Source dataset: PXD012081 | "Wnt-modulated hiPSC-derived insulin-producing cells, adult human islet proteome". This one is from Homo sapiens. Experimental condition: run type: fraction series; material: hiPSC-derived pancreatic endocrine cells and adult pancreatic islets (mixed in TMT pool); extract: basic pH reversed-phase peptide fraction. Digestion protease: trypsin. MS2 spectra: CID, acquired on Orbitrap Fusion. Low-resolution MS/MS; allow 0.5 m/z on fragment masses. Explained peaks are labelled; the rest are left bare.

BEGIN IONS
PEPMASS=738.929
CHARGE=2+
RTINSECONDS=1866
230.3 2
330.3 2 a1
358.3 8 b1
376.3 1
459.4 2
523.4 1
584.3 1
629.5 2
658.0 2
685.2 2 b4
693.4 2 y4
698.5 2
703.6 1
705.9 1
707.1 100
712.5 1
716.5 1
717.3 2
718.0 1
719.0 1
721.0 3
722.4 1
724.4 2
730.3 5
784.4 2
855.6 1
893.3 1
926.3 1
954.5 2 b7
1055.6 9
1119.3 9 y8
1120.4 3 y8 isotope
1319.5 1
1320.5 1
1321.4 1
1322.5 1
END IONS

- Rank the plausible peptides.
  [TMT6plex]-QPETVAVM[Oxidation]K[TMT6plex] (confidence 0.99)